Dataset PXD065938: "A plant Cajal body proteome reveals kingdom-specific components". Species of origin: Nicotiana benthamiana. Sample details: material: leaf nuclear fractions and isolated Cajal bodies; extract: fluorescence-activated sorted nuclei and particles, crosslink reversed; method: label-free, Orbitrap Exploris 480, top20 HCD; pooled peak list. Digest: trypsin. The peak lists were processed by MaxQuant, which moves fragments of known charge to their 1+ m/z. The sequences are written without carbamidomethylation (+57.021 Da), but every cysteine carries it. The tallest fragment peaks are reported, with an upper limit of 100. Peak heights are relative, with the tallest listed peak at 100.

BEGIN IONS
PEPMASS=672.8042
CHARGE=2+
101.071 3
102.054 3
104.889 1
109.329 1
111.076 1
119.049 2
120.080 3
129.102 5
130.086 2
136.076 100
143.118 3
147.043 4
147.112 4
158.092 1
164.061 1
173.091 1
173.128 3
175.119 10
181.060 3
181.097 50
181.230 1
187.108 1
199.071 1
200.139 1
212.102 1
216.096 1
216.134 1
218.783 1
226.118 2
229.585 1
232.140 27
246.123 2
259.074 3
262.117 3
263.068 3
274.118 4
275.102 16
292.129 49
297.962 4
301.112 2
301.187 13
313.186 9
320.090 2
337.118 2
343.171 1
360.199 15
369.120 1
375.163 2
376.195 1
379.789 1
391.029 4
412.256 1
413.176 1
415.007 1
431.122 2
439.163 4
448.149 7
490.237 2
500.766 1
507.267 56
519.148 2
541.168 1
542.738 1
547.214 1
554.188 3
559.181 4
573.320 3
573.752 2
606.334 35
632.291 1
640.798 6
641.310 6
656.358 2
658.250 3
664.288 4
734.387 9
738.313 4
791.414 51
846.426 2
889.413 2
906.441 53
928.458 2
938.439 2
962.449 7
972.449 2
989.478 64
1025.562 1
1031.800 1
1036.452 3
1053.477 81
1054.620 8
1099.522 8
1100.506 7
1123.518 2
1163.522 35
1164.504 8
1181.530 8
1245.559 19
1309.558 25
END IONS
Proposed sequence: YQM[+15.9949]DGQVFQGR
Match probability: 0.99
Modifications: oxidation on M3; Calculated mass: 1343.5928 Da; Mass error: +0.8 ppm; Share of listed intensity explained: 71%; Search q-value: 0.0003
Interpreted peaks: 175.119 is y1; 232.140 is y2; 360.199 is y3; 507.267 is y4; 606.334 is y5; 734.387 is y6; 791.414 is y7; 906.441 is y8; 1053.477 is y9; 1181.530 is y10; 292.129 is b2; 439.163 is b3; 554.188 is b4; 158.092 is y1-NH3; 343.171 is y3-NH3; 490.237 is y4-NH3; 889.413 is y8-NH3; 989.478 is y9-CH4SO; 1036.452 is y9-NH3; 1163.522 is y10-H2O; 1164.504 is y10-NH3; 274.118 is b2-H2O; 275.102 is b2-NH3; 375.163 is b3-CH4SO; 547.214 is b5-CH4SO; 664.288 is precursor-NH3++; 263.068 is internal M[+15.9949]D; 301.112 is internal DGQ; 320.090 is internal M[+15.9949]DG; 448.149 is internal QM[+15.9949]DG; 101.071 is imm Q; 120.080 is imm F; 136.076 is imm Y